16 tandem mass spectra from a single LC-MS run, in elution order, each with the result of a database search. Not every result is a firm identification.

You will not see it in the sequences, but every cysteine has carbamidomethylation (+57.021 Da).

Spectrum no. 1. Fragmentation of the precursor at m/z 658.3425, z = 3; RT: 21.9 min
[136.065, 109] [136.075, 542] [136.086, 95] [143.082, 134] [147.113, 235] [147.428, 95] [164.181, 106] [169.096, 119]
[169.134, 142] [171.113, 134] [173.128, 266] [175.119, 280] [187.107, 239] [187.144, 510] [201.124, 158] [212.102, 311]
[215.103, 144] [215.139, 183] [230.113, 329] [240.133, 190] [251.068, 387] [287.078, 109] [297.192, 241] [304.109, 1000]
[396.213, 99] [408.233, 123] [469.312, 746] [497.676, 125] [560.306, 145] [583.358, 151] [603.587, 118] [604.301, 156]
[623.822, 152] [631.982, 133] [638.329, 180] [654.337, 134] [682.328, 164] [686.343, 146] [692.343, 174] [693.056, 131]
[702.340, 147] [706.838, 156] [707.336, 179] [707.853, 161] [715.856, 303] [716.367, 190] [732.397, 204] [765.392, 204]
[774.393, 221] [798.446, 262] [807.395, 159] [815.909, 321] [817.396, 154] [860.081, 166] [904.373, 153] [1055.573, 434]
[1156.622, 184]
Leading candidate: GATITVNCTGSLNTNPPKK
P(correct): 99%
Interpreted peaks: 147.113 (y1); 212.102 (b3-H2O); 230.113 (b3); 469.312 (y4); 583.358 (y5); 706.838 (y13-H2O++); 707.336 (y13-NH3++); 715.856 (y13++); 765.392 (y14++); 798.446 (y7); 807.395 (y15-NH3++); 815.909 (y15++); 817.396 (b8); 1055.573 (y10); 1156.622 (y11)

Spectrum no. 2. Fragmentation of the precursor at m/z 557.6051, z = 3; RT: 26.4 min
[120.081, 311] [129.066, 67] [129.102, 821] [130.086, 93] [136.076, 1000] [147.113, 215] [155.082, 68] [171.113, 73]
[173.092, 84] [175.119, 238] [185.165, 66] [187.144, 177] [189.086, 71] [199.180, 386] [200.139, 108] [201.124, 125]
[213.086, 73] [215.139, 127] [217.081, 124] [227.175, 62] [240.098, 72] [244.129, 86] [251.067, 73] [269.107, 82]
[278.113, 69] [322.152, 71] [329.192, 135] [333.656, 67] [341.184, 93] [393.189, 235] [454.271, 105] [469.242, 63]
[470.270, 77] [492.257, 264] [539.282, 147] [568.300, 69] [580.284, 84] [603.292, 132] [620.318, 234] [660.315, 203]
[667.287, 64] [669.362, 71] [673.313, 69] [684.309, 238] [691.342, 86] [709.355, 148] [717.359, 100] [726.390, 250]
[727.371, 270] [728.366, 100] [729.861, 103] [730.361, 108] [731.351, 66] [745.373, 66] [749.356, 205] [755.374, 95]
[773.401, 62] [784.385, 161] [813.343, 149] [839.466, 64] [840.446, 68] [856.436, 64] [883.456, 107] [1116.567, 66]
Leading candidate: EADKISTLEQYAM[+15.9949]R
P(correct): 90%
Interpreted peaks: 136.076 (imm Y); 173.092 (a2); 175.119 (y1); 322.152 (y2); 329.192 (y3-CH4SO); 393.189 (y3); 492.257 (y4-CH4SO); 539.282 (b5-H2O); 667.287 (y5-NH3); 684.309 (y5); 727.371 (b7-H2O); 745.373 (b7); 749.356 (y6-CH4SO); 813.343 (y6); 840.446 (b8-H2O)

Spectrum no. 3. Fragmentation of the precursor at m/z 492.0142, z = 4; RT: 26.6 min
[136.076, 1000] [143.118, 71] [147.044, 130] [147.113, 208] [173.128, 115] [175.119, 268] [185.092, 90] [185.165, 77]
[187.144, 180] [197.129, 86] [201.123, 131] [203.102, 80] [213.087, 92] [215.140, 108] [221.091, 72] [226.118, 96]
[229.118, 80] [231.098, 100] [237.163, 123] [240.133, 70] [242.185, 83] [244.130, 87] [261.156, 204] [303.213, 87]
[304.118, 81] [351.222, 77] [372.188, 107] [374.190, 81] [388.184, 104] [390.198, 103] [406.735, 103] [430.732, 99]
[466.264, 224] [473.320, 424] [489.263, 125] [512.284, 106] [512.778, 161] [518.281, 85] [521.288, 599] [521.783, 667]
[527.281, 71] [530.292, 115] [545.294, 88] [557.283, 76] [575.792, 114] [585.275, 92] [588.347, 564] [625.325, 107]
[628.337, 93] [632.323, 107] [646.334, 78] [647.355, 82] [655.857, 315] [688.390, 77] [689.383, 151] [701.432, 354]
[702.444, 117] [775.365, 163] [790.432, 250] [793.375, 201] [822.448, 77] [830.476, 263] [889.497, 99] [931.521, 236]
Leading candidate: LKSDTM[+15.9949]TLQTEIDGLKR
P(correct): 99%
Interpreted peaks: 175.119 (y1); 187.144 (internal-TL-CO); 197.129 (internal-TL-H2O); 201.123 (internal-ID-CO); 203.102 (internal-TE-CO); 213.087 (internal-TE-H2O); 215.140 (internal-TL); 229.118 (internal-ID); 231.098 (internal-TE); 237.163 (y4++); 242.185 (b2); 303.213 (y2); 351.222 (y6++); 388.184 (b7-H2O++); 406.735 (y7-H2O++); 466.264 (y8++); 473.320 (y4); 521.288 (y9-H2O++); 521.783 (y9-NH3++); 527.281 (b5-H2O); 530.292 (y9++); 545.294 (b5); 588.347 (y5); 701.432 (y6); 775.365 (b14++); 793.375 (b7); 830.476 (y7); 931.521 (y8)

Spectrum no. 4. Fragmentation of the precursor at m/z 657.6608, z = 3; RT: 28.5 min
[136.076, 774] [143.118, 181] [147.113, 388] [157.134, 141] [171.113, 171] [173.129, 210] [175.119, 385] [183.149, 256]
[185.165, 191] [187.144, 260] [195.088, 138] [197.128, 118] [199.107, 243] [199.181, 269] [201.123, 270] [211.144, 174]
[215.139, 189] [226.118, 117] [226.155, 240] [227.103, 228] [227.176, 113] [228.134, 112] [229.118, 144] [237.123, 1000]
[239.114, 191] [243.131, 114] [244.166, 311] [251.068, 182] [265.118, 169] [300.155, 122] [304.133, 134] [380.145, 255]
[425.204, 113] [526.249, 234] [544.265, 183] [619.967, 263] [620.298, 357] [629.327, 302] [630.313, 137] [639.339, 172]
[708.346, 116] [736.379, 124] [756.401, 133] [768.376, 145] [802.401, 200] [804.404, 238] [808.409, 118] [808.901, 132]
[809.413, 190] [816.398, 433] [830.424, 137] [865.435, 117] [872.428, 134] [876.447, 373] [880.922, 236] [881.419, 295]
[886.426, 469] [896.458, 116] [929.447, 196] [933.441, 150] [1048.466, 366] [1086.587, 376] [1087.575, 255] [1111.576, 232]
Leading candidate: IPEGGVCFPKPYGSATYK
P(correct): 90%
Interpreted peaks: 136.076 (imm Y); 147.113 (y1); 183.149 (a2); 211.144 (b2); 619.967 (y17+++); 620.298 (y17+++ iso1); 816.398 (y15++); 880.922 (y16++); 881.419 (y16++ iso1); 886.426 (y8); 929.447 (y17++); 1111.576 (y10)

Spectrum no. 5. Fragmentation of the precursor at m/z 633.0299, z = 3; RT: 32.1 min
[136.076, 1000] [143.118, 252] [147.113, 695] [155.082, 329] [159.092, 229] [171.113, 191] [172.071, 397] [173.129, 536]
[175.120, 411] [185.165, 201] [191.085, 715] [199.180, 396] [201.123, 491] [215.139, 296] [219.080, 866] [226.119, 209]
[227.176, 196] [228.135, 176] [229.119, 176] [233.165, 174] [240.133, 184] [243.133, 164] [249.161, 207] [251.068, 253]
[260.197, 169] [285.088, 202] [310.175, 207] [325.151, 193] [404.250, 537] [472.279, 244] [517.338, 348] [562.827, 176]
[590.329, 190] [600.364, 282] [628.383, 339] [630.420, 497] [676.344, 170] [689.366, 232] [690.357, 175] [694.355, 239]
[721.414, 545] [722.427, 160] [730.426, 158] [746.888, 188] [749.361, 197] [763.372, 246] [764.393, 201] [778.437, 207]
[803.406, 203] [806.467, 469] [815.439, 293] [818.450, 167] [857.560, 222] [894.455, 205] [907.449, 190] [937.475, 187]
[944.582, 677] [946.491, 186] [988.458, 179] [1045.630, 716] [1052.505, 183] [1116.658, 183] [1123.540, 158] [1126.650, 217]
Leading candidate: unassigned

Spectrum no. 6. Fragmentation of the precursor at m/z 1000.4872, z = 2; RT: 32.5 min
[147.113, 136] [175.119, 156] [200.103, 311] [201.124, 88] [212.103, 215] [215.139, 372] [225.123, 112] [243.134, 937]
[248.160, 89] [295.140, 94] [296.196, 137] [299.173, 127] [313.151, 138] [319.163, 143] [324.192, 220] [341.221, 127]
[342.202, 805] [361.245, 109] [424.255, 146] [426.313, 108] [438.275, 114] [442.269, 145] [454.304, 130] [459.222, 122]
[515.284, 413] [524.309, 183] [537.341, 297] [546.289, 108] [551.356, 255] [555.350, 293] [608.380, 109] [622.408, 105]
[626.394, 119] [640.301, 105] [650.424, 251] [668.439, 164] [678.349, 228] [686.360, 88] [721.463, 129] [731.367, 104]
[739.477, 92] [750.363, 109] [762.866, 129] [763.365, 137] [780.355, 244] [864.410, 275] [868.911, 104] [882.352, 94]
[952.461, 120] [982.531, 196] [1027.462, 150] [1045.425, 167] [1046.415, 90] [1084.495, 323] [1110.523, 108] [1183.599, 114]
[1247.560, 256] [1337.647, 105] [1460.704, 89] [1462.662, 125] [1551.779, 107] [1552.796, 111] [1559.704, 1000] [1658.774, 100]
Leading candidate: ELVVPSQYGYGEYPVGDK
P(correct): 99%
Interpreted peaks: 147.113 (y1); 215.139 (a2); 225.123 (b2-H2O); 243.134 (b2); 295.140 (internal-PSQ-H2O); 296.196 (internal-VVP); 313.151 (internal-PSQ); 319.163 (y3); 324.192 (b3-H2O); 342.202 (b3); 515.284 (y5); 678.349 (y6); 780.355 (y14++); 864.410 (y8); 1084.495 (y10); 1247.560 (y11); 1462.662 (y13); 1559.704 (y14); 1658.774 (y15)

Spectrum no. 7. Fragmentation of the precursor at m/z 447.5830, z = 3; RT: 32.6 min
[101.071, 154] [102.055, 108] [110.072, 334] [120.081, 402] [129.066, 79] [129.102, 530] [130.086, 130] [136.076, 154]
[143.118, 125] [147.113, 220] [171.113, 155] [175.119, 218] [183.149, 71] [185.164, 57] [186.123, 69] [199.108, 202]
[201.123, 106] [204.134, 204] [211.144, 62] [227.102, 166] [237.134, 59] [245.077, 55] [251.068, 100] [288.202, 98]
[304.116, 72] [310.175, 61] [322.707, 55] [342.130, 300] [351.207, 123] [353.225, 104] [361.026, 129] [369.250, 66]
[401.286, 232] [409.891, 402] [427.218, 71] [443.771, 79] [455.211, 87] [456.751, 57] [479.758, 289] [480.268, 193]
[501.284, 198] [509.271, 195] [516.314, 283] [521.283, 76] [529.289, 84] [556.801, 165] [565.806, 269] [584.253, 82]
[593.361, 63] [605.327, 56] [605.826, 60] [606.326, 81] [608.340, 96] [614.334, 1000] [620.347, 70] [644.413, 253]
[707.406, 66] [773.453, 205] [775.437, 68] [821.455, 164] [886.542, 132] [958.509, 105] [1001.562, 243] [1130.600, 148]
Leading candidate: LPEDLEKDLLR
P(correct): 90%
Interpreted peaks: 102.055 (imm E); 175.119 (y1); 183.149 (a2); 211.144 (b2); 288.202 (y2); 322.707 (y5++); 342.130 (internal-PED); 401.286 (y3); 409.891 (y10+++); 427.218 (a4); 443.771 (y7++); 455.211 (b4); 501.284 (y8++); 516.314 (y4); 556.801 (y9-H2O++); 565.806 (y9++); 584.253 (internal-PEDLE); 605.327 (y10-H2O++); 605.826 (y10-NH3++); 606.326 (y10-NH3++ iso1); 614.334 (y10++); 644.413 (y5); 773.453 (y6); 886.542 (y7); 1001.562 (y8); 1130.600 (y9)
Probably co-isolated: LGLVHNVVSAFGK, charge 3, m/z 447.59; its peaks: 147.113 (y1); 171.113 (b2); 204.134 (y2); 509.271 (y5); 608.340 (y6); 707.406 (y7); 821.455 (y8); 958.509 (y9)

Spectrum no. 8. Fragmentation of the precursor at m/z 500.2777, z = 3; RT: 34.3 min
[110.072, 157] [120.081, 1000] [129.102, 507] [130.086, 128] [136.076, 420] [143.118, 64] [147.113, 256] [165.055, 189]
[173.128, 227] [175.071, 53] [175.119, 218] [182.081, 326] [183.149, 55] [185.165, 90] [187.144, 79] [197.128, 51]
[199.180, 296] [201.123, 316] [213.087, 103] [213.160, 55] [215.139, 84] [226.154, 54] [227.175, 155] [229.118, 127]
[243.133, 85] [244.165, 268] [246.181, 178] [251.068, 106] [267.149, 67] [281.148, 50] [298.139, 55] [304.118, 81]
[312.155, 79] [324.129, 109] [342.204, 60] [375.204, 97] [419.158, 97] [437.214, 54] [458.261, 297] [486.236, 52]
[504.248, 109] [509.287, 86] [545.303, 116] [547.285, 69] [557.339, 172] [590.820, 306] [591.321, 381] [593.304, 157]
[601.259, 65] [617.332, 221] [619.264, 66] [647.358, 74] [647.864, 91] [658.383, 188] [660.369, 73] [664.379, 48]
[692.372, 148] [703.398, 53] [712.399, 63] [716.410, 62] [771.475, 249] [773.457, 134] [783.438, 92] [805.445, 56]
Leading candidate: GNLKELGAVLEMPK
P(correct): 90%
Interpreted peaks: 129.102 (y1-H2O); 130.086 (y1-NH3); 147.113 (y1); 226.154 (y2-H2O); 244.165 (y2); 267.149 (b3-H2O); 375.204 (y3); 486.236 (y4-H2O); 504.248 (y4); 617.332 (y5); 664.379 (y12++); 712.399 (b7); 783.438 (b8)

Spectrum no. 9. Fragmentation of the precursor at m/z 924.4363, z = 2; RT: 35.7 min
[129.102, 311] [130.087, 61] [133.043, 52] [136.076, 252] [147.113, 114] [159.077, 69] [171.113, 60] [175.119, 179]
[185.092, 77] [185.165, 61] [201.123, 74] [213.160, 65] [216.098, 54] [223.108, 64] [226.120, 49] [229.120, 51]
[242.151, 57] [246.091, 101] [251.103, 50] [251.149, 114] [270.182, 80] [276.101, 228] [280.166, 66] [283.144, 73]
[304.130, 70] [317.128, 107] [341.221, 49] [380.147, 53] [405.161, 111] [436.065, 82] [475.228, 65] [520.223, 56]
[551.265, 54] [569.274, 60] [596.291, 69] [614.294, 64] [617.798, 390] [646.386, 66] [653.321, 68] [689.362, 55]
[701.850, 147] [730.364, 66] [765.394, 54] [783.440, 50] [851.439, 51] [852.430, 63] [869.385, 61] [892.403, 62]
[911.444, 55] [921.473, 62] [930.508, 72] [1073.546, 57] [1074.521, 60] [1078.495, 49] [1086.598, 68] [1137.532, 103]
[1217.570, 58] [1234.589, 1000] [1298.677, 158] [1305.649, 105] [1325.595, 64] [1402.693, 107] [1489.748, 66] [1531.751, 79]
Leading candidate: MNAPSIPPENFTCLTR
P(correct): 90%
Interpreted peaks: 133.043 (imm C(cam)); 175.119 (y1); 246.091 (b2); 317.128 (b3); 569.274 (y9++); 596.291 (b6-H2O); 614.294 (b6); 617.798 (y10++); 911.444 (y7); 1137.532 (y9); 1217.570 (y10-NH3); 1234.589 (y10); 1531.751 (y13)

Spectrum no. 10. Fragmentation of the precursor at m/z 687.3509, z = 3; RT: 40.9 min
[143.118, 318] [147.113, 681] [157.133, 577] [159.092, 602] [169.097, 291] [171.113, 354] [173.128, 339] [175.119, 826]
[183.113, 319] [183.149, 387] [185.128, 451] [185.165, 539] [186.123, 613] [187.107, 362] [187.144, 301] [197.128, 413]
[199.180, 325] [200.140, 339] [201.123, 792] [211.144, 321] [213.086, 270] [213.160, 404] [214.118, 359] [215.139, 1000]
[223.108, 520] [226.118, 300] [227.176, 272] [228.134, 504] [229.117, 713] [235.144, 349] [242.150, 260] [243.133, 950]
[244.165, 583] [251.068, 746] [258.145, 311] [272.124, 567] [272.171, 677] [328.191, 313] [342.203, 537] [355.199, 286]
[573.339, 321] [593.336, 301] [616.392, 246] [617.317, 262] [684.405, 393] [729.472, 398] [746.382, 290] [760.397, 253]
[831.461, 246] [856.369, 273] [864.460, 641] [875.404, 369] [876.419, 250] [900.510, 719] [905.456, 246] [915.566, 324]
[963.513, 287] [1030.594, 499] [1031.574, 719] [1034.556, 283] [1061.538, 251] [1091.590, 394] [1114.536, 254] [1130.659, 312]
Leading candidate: NVNADEAAALGAVYQAANLGK
P(correct): 90%
Interpreted peaks: 147.113 (y1); 186.123 (a2); 187.107 (y2-NH3); 214.118 (b2); 573.339 (y6); 856.369 (b9); 864.460 (y8); 963.513 (y9); 1034.556 (y10); 1091.590 (y11)

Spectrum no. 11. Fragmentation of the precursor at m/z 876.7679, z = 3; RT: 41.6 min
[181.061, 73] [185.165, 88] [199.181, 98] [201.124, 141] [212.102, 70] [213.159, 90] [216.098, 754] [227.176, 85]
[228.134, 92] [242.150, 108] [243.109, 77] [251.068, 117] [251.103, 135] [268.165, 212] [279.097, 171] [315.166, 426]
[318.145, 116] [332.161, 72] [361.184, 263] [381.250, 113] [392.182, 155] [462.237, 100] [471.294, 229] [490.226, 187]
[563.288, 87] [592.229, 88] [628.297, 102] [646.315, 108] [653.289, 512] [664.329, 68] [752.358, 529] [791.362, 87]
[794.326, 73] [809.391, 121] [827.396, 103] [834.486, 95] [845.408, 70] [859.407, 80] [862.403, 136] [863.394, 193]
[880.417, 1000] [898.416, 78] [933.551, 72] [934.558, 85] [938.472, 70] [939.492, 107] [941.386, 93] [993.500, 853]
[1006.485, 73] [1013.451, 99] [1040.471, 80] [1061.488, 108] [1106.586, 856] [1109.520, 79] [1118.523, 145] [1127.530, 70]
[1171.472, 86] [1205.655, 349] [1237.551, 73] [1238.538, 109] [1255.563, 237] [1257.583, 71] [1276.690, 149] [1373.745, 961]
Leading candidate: SQVFTTYADNQPAVLIQVYEGER
P(correct): 99%
Interpreted peaks: 185.165 (internal-VL-CO); 199.181 (internal-LI-CO); 213.159 (internal-VL); 216.098 (b2); 227.176 (internal-LI); 228.134 (internal-QV); 242.150 (internal-IQ); 243.109 (internal-NQ); 268.165 (internal-PAV); 315.166 (b3); 318.145 (y5-H2O++); 361.184 (y3); 381.250 (internal-PAVL); 392.182 (internal-VYE); 462.237 (b4); 490.226 (y4); 563.288 (b5); 646.315 (b6-H2O); 653.289 (y5); 664.329 (b6); 752.358 (y6); 809.391 (b7-H2O); 827.396 (b7); 862.403 (y7-H2O); 863.394 (y7-NH3); 880.417 (y7); 993.500 (y8); 1013.451 (b9); 1106.586 (y9); 1205.655 (y10); 1237.551 (b11-H2O); 1238.538 (b11-NH3); 1255.563 (b11); 1276.690 (y11); 1373.745 (y12)

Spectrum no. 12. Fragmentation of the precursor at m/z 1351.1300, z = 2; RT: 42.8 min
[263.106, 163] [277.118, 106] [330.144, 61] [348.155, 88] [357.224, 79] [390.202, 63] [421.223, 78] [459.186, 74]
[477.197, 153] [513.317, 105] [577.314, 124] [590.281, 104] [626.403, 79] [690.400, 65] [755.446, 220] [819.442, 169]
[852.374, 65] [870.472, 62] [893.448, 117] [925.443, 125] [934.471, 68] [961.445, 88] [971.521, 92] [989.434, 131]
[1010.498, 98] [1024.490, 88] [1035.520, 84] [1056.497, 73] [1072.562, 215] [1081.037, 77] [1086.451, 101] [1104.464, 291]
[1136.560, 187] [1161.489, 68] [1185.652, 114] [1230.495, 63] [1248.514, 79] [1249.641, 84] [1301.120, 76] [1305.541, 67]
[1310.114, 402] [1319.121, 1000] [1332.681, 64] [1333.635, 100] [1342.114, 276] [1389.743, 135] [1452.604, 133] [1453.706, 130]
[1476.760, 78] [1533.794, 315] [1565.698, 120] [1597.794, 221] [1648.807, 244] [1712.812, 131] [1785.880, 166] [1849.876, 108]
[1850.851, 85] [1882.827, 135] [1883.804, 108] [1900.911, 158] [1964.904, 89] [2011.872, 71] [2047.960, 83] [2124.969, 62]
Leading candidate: EAFELFDHDGSGFITTDEIGVVM[+15.9949]R
P(correct): 99%
Interpreted peaks: 277.118 (internal-FE); 330.144 (b3-H2O); 348.155 (b3); 357.224 (y3-CH4SO); 390.202 (internal-FEL); 421.223 (y3); 459.186 (b4-H2O); 477.197 (b4); 513.317 (y5-CH4SO); 577.314 (y5); 590.281 (b5); 626.403 (y6-CH4SO); 690.400 (y6); 755.446 (y7-CH4SO); 819.442 (y7); 852.374 (b7); 870.472 (y8-CH4SO); 893.448 (y17-CH4SO++); 925.443 (y17++); 934.471 (y8); 961.445 (a8); 971.521 (y9-CH4SO); 989.434 (b8); 1024.490 (y19-CH4SO++); 1035.520 (y9); 1056.497 (y19++); 1072.562 (y10-CH4SO); 1086.451 (b9-H2O); 1104.464 (b9); 1136.560 (y10); 1161.489 (b10); 1185.652 (y11-CH4SO); 1230.495 (b11-H2O); 1248.514 (b11); 1249.641 (y11); 1305.541 (b12); 1319.121 (p-CH4SO++); 1342.114 (p-H2O++); 1389.743 (y13-CH4SO); 1452.604 (b13); 1533.794 (y15-CH4SO); 1565.698 (b14); 1597.794 (y15); 1712.812 (y16); 1785.880 (y17-CH4SO); 1849.876 (y17); 1882.827 (b17); 1900.911 (y18-CH4SO); 1964.904 (y18); 2011.872 (b18); 2124.969 (b19)

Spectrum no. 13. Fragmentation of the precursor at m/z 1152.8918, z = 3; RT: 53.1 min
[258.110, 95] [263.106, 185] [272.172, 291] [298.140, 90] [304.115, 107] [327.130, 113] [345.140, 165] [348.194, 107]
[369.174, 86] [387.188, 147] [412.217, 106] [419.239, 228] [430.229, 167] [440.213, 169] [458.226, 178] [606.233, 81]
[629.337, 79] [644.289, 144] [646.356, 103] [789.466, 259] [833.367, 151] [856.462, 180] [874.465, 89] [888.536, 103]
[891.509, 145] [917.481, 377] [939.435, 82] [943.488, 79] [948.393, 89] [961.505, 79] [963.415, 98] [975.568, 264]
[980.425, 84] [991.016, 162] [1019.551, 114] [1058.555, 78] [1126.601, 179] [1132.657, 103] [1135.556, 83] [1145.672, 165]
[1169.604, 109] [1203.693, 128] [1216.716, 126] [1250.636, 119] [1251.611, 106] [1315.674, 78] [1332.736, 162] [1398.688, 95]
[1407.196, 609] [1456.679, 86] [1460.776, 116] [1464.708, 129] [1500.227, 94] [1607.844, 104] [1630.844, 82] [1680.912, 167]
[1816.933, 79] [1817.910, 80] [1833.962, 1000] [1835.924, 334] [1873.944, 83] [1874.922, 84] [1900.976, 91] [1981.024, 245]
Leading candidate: AADSLADPSEYENLFPEFQEALQAEQFLKR
P(correct): 99%
Interpreted peaks: 258.110 (b3); 327.130 (b4-H2O); 345.140 (b4); 387.188 (internal-ADSL); 430.229 (a5); 440.213 (b5-H2O); 458.226 (b5); 644.289 (b7); 891.509 (y7); 917.481 (y15++); 991.016 (y16++); 1019.551 (y8); 1132.657 (y9); 1203.693 (y10); 1250.636 (y20++); 1332.736 (y11); 1398.688 (y23-NH3++); 1407.196 (y23++); 1460.776 (y12); 1464.708 (y24++); 1500.227 (y25++); 1607.844 (y13); 1816.933 (y15-NH3); 1833.962 (y15); 1981.024 (y16)

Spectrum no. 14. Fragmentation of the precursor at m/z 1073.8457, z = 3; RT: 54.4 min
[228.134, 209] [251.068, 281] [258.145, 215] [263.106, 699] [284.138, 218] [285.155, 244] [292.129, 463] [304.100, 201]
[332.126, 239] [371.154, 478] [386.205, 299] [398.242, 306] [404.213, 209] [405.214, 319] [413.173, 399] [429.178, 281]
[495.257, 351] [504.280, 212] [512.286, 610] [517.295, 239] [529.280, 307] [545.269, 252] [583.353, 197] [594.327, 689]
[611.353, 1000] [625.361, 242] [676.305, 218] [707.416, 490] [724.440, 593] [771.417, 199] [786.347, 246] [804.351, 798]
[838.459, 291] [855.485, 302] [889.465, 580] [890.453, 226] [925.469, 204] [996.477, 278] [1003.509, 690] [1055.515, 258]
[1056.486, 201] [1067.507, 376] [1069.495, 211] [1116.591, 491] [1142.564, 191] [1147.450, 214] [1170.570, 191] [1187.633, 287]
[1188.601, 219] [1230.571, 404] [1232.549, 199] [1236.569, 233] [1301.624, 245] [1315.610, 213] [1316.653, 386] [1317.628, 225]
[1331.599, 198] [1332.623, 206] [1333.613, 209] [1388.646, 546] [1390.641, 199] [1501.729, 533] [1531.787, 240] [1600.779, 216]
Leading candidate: GYALVEYETFKEAEAAMEALNGSDLLEQK
P(correct): 90%
Interpreted peaks: 258.145 (y2-NH3); 285.155 (internal-LNG); 292.129 (b3); 332.126 (internal-AME); 386.205 (y3-H2O); 404.213 (y3); 405.214 (b4); 504.280 (b5); 517.295 (y4); 594.327 (y11++); 889.465 (y8); 1003.509 (y9); 1116.591 (y10); 1187.633 (y11); 1301.624 (b11); 1316.653 (y12); 1501.729 (b13)

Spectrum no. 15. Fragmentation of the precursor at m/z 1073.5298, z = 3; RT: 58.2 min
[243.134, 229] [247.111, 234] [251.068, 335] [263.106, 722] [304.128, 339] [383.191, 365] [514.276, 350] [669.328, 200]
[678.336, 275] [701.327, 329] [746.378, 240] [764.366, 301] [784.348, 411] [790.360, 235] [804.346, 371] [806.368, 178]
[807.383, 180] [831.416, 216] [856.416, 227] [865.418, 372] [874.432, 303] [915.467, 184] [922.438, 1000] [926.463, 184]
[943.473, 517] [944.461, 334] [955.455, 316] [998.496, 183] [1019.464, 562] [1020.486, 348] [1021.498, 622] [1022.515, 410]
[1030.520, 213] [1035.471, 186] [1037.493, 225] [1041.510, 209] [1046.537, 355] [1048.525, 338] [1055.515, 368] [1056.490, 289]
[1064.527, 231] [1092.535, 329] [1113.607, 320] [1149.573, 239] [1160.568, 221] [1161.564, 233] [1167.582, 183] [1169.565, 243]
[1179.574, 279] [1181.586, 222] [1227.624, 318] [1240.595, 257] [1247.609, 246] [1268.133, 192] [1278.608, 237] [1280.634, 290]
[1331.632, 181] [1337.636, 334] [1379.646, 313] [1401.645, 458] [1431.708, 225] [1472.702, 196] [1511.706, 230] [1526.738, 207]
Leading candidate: ILSDASQEVPEWLEEIAESAVGTSYGPAGGR
P(correct): 90%
Interpreted peaks: 514.276 (y6); 764.366 (y8); 784.348 (internal-PEWLEE); 865.418 (y9); 922.438 (y10); 926.463 (b9-NH3); 943.473 (b9); 1021.498 (y11); 1022.515 (b10-H2O); 1092.535 (y12); 1161.564 (y13-H2O); 1169.565 (b11); 1179.574 (y13); 1337.636 (b12-H2O); 1379.646 (y15)

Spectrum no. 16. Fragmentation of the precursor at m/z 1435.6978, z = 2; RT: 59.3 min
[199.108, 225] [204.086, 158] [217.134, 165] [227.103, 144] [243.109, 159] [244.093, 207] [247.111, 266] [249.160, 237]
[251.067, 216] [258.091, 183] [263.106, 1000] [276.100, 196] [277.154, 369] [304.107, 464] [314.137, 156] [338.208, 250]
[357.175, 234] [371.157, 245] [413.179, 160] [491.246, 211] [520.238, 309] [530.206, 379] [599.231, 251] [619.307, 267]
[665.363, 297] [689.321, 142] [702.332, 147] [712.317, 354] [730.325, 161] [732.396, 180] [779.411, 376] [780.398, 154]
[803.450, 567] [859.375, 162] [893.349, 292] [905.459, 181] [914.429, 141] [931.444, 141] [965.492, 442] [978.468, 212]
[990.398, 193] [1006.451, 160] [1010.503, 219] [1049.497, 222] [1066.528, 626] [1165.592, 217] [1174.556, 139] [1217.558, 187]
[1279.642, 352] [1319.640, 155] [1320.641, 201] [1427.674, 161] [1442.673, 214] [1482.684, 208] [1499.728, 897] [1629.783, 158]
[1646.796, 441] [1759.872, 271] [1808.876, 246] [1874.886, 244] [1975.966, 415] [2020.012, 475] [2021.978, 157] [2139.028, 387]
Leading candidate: YLVDQLYTDLFGYNVTWNSNGFLK
P(correct): 90%
Interpreted peaks: 249.160 (a2); 277.154 (b2); 357.175 (internal-DQL); 491.246 (b4); 520.238 (internal-DQLY); 619.307 (b5); 665.363 (y6); 732.396 (b6); 779.411 (y7); 965.492 (y8); 1049.497 (y9-NH3); 1066.528 (y9); 1165.592 (y10); 1279.642 (y11); 1482.684 (y13-NH3); 1499.728 (y13); 1629.783 (y14-NH3); 1646.796 (y14); 1759.872 (y15); 1874.886 (y16); 1975.966 (y17); 2139.028 (y18)

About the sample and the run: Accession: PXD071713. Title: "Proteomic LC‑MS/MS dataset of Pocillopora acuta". The sample analysed here came from Pocillopora acuta. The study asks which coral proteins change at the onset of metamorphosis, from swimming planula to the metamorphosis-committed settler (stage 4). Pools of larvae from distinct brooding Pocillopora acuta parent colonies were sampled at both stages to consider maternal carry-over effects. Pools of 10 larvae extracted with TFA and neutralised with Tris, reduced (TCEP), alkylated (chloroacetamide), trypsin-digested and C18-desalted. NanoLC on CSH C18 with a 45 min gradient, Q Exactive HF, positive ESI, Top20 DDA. Conditions of this sample: material: whole larvae (pool of 10); time: planula larva. Enzymatic digestion was performed using trypsin. Acquisition details: instrument Q Exactive HF, fragmentation HCD.